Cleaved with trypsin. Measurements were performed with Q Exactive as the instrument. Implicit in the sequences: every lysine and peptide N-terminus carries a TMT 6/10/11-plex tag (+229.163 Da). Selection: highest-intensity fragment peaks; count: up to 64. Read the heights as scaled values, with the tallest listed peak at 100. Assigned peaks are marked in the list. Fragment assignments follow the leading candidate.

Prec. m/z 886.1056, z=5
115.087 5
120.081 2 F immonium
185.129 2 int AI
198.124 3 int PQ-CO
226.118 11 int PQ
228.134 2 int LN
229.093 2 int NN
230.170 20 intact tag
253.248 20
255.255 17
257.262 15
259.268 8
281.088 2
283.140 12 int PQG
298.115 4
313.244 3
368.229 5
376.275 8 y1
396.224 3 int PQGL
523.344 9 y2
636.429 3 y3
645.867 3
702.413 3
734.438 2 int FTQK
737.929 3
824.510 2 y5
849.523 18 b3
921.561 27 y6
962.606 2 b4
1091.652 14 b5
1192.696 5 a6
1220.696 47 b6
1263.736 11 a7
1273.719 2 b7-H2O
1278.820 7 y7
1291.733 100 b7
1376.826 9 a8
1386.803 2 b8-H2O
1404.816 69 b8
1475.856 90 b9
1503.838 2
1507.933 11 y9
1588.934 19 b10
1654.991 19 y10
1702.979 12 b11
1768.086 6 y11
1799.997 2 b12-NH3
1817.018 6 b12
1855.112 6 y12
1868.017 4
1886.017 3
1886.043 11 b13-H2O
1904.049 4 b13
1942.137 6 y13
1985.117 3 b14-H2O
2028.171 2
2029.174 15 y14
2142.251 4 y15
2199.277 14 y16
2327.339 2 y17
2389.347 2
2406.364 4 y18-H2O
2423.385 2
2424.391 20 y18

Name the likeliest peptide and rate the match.
- FKDLEEAIALNNSVPQGLSSSIFTQKPSTIFK [99%]

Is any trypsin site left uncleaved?
1: after K2.